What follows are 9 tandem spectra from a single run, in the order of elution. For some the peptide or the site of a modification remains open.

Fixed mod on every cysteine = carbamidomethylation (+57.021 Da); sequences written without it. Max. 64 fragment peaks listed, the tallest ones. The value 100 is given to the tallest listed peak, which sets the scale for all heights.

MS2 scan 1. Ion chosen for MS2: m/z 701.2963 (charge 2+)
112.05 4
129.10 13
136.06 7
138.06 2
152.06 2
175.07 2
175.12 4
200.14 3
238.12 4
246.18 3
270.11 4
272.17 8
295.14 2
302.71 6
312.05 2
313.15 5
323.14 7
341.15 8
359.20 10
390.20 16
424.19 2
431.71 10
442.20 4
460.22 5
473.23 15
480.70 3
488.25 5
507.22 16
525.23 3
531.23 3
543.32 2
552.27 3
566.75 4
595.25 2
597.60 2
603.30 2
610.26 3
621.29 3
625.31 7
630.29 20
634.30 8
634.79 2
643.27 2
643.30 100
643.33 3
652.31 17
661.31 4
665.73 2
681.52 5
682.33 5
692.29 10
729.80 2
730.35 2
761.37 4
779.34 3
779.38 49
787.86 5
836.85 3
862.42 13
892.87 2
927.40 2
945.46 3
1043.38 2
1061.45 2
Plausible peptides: {"[-17.0265]-QASATT[+79.9663]PGHESPR": "firm"}
Peaks accounted for: 175.12: y(1), 270.11: b(3), 272.17: y(2), 313.15: a(4), 323.14: b(4)-H2O, 341.15: b(4), 359.20: y(3), 390.20: y(7)++, 424.19: b(5)-H2O, 431.71: y(8)-H3PO4++, 442.20: b(5), 480.70: y(8)++, 488.25: y(4), 525.23: b(6)-H3PO4, 531.23: y(9)++, 566.75: y(10)++, 610.26: y(11)++, 625.31: y(5), 652.31: precursor-H3PO4++, 682.33: y(6), 692.29: precursor-H2O++, 761.37: y(7)-H2O, 779.38: y(7), 862.42: y(8)-H3PO4, 1043.38: b(10), 1061.45: y(9)

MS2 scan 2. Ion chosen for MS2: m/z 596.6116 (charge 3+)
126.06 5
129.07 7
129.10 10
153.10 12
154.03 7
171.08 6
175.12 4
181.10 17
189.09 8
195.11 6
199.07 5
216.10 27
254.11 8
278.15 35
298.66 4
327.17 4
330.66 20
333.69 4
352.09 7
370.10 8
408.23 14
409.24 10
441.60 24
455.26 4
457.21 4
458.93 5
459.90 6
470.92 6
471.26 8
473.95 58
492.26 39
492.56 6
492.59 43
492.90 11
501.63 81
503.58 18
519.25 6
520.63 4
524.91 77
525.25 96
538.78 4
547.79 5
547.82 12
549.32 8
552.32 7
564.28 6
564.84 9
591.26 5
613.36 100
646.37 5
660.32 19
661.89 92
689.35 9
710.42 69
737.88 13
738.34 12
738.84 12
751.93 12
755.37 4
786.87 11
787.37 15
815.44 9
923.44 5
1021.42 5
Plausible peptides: {"TNPPTQKPPS[+79.9663]PPM[+15.9949]SGR": "good"}
Peaks accounted for: 175.12: y(1), 199.07: b(2)-NH3, 216.10: b(2), 298.66: y(6)-CH4SO++, 330.66: y(6)++, 492.56: y(13)+++, 524.91: y(14)+++, 525.25: y(14)+++ M+1, 660.32: y(6), 689.35: y(13)-H3PO4++, 737.88: y(14)-H3PO4++, 738.34: y(13)++, 738.84: y(13)++ M+1, 786.87: y(14)++, 787.37: y(14)++ M+1, 923.44: y(9)-H3PO4, 1021.42: y(9)

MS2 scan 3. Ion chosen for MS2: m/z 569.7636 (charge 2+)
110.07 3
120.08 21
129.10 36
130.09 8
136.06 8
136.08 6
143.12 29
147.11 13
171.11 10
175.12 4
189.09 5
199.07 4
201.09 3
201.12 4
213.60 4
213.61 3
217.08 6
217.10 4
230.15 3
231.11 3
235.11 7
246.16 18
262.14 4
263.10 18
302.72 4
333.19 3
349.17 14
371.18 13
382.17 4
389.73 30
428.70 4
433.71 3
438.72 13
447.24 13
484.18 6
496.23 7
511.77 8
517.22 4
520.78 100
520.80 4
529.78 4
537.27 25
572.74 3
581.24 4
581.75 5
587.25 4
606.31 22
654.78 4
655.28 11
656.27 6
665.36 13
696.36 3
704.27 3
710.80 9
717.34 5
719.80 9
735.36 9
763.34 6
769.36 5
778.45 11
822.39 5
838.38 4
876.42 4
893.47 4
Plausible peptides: {"FDLKGS[+79.9663]TYK": "fair", "FDLKGST[+79.9663]YK": "speculative"}
Localization is not certain.
Peaks accounted for (best match): 120.08: immonium F, 129.10: y(1)-H2O, 130.09: y(1)-NH3, 136.08: immonium Y, 147.11: y(1), 235.11: a(2), 263.10: b(2), 333.19: y(6)-H3PO4++, 382.17: y(6)++, 389.73: y(7)-H3PO4++, 438.72: y(7)++, 447.24: y(8)-H3PO4++, 496.23: y(8)++, 520.78: precursor-H3PO4++, 537.27: y(5)-H3PO4, 665.36: y(6)-H3PO4, 763.34: y(6), 778.45: y(7)-H3PO4, 876.42: y(7), 893.47: y(8)-H3PO4

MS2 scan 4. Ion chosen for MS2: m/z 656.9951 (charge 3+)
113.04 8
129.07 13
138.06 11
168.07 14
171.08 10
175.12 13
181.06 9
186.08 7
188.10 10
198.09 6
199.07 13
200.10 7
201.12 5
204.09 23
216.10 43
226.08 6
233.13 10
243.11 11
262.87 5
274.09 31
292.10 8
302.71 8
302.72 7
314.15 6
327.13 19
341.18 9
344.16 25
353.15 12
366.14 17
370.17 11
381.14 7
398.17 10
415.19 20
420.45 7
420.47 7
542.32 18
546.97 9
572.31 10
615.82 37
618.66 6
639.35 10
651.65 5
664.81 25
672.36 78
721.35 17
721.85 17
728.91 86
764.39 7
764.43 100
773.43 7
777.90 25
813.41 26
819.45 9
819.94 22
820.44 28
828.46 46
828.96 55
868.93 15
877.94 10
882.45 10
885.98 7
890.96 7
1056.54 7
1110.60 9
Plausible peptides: {"TNQAILSQLYQS[+79.9663]PNRR": "firm"}
Peaks accounted for: 175.12: y(1), 188.10: a(2), 198.09: b(2)-H2O, 199.07: b(2)-NH3, 200.10: int(QA), 201.12: int(LS), 216.10: b(2), 243.11: int(NQ), 314.15: int(NQA), 327.13: b(3)-NH3, 344.16: b(3), 398.17: b(4)-NH3, 415.19: b(4), 542.32: y(4), 572.31: y(9)-H3PO4++, 615.82: y(10)-H3PO4++, 664.81: y(10)++, 672.36: y(11)-H3PO4++, 721.35: y(11)++, 721.85: y(11)++ M+1, 728.91: y(12)-H3PO4++, 764.43: y(13)-H3PO4++, 777.90: y(12)++, 813.41: y(13)++, 828.46: y(14)-H3PO4++, 828.96: y(14)-H3PO4++ M+1, 868.93: y(14)-NH3++

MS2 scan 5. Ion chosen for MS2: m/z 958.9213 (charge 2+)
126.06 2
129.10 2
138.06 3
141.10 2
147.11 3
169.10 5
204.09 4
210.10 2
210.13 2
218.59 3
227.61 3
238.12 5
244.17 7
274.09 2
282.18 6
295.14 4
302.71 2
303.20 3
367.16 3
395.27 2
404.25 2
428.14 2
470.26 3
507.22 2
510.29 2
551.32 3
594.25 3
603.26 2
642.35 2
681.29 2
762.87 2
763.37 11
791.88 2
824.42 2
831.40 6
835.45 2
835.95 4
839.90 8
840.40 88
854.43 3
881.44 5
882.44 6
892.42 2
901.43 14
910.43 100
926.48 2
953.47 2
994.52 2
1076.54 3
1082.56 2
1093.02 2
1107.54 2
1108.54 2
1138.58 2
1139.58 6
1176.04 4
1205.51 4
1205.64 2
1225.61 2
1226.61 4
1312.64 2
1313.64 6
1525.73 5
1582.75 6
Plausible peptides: {"GT[+79.9663]PGPDSSGSLGSGEFTGVK": "good"}
Peaks accounted for: 129.10: y(1)-H2O, 147.11: y(1), 238.12: b(3)-H3PO4, 295.14: b(4)-H3PO4, 303.20: y(3), 404.25: y(4), 507.22: b(6)-H3PO4, 551.32: y(5), 594.25: b(7)-H3PO4, 681.29: b(8)-H3PO4, 762.87: y(16)++, 824.42: y(8), 839.90: y(18)++, 881.44: y(9), 882.44: y(9) M+1, 994.52: y(10), 1138.58: y(12), 1225.61: y(13), 1312.64: y(14)

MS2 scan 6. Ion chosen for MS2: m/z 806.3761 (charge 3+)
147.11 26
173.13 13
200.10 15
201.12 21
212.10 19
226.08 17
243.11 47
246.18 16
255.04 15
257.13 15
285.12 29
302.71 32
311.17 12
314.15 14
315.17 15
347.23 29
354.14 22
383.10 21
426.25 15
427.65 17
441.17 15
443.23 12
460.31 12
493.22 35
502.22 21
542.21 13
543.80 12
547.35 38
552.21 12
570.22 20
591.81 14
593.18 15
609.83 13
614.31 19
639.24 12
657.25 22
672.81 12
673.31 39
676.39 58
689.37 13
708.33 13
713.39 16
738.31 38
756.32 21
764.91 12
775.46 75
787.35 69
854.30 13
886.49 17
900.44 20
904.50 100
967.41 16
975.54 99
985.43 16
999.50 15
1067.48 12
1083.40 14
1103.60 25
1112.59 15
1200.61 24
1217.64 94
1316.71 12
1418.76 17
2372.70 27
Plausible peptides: {"SS[+79.9663]GASSESVQTVNQAEVESLTVK": "fair", "S[+79.9663]SGASSESVQTVNQAEVESLTVK": "speculative"}
Localization is not certain.
Peaks accounted for (best match): 147.11: y(1), 173.13: int(TV-CO), 200.10: int(QA), 201.12: int(TV), 243.11: int(NQ), 246.18: y(2), 255.04: b(2), 285.12: b(4)-H3PO4, 314.15: int(NQA), 315.17: int(SVQ), 347.23: y(3), 383.10: b(4), 443.23: int(QTVN), 460.31: y(4), 547.35: y(5), 676.39: y(6), 764.91: y(14)-NH3++, 775.46: y(7), 854.30: b(9)-H2O, 886.49: y(8)-H2O, 904.50: y(8), 975.54: y(9), 1083.40: b(11)-H2O, 1103.60: y(10), 1200.61: y(11)-NH3, 1217.64: y(11), 1316.71: y(12)

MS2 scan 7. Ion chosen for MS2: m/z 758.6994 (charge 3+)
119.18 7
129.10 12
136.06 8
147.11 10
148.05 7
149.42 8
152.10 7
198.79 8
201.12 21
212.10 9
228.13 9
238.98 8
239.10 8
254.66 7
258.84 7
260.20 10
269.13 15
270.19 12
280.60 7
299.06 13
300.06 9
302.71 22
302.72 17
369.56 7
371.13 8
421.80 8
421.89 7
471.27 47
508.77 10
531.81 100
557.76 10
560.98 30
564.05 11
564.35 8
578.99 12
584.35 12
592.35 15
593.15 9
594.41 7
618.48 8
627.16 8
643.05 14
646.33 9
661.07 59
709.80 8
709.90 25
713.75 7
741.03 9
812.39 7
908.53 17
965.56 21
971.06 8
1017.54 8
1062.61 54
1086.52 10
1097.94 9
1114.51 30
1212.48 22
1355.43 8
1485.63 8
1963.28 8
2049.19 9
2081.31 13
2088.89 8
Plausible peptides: {"RLS[+79.9663]PPGGSGS[+79.9663]GVPGGGPLLPAAGR": "tentative", "RLS[+79.9663]PPGGS[+79.9663]GSGVPGGGPLLPAAGR": "speculative", "RLSPPGGS[+79.9663]GS[+79.9663]GVPGGGPLLPAAGR": "speculative"}
Localization is not certain.
Peaks accounted for (best match): 212.10: int(PGG), 269.13: int(PGGG), 270.19: b(2), 471.27: y(5), 531.81: y(12)++, 557.76: b(12)-H3PO4++, 584.35: y(6), 908.53: y(10), 965.56: y(11), 1062.61: y(12), 1114.51: b(12)-H3PO4, 1212.48: b(12)

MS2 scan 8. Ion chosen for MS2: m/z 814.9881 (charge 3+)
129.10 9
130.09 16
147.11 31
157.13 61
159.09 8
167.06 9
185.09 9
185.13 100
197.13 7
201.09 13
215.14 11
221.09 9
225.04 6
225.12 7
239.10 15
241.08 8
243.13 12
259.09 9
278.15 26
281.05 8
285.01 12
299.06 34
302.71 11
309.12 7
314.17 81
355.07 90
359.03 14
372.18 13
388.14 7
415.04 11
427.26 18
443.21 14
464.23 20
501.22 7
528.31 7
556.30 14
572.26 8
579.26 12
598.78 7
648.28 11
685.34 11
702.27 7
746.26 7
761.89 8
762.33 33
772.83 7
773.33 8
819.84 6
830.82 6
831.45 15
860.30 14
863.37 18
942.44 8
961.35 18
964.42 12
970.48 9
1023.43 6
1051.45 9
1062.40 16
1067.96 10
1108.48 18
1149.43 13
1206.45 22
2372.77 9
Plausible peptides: {"IAELEEEQS[+79.9663]QGSTTNS[+79.9663]DWMK": "firm"}
Peaks accounted for: 129.10: y(1)-H2O, 130.09: y(1)-NH3, 147.11: y(1), 157.13: a(2), 159.09: immonium W, 185.13: b(2), 201.09: int(AE), 215.14: int(EL-CO), 225.12: int(EL-H2O), 241.08: int(EE-H2O), 243.13: int(EL), 259.09: int(EE), 278.15: y(2), 314.17: b(3), 372.18: int(ELE), 388.14: int(EEE), 427.26: b(4), 443.21: int(AELE), 464.23: y(3), 501.22: int(ELEE), 528.31: a(5), 556.30: b(5), 579.26: y(4), 648.28: y(5)-H3PO4, 685.34: b(6), 702.27: y(12)-H3PO4++, 746.26: y(5), 762.33: y(6)-H3PO4, 830.82: y(14)-H3PO4++, 860.30: y(6), 863.37: y(7)-H3PO4, 942.44: b(8), 961.35: y(7), 964.42: y(8)-H3PO4, 1051.45: y(9)-H3PO4, 1062.40: y(8), 1108.48: y(10)-H3PO4, 1149.43: y(9), 1206.45: y(10)

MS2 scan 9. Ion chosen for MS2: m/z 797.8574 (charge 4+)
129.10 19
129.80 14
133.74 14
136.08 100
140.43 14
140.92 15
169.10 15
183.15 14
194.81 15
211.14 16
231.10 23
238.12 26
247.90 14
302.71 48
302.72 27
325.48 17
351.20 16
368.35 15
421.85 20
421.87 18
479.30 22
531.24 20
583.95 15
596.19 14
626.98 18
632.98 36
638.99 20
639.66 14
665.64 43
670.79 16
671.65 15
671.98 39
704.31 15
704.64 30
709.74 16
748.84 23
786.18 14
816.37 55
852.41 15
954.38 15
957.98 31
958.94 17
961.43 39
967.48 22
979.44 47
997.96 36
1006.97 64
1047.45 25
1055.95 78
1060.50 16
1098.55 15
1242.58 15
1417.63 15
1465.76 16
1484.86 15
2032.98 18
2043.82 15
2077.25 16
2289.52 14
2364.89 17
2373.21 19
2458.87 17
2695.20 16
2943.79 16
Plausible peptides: {"TEATQGLDYVPSAGTIS[+79.9663]PTS[+79.9663]SLEEDKGFK": "speculative", "TEATQGLDYVPSAGTIS[+79.9663]PTSS[+79.9663]LEEDKGFK": "speculative", "TEATQGLDYVPSAGTIS[+79.9663]PT[+79.9663]SSLEEDKGFK": "speculative"}
Localization is not certain.
Peaks accounted for (best match): 129.10: y(1)-H2O, 136.08: immonium Y, 231.10: b(2), 351.20: y(3), 479.30: y(4), 531.24: b(5), 704.31: y(19)+++, 704.64: y(19)+++ M+1, 816.37: b(8), 852.41: y(7), 961.43: b(9)-H2O, 979.44: b(9), 1006.97: y(19)-H3PO4++, 1055.95: y(19)++, 1060.50: b(10)-H2O, 1417.63: y(12)

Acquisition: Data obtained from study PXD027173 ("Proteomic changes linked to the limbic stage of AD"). Organism(s): Homo sapiens. Sample details: material: brain tissue, perirhinal cortex; clinical group: Alzheimer's disease (Braak stage III-IV); extract: Fe(III)-IMAC phosphopeptide enrichment. Digest: trypsin. Peptides were fragmented with HCD and the spectra were recorded on Q Exactive HF.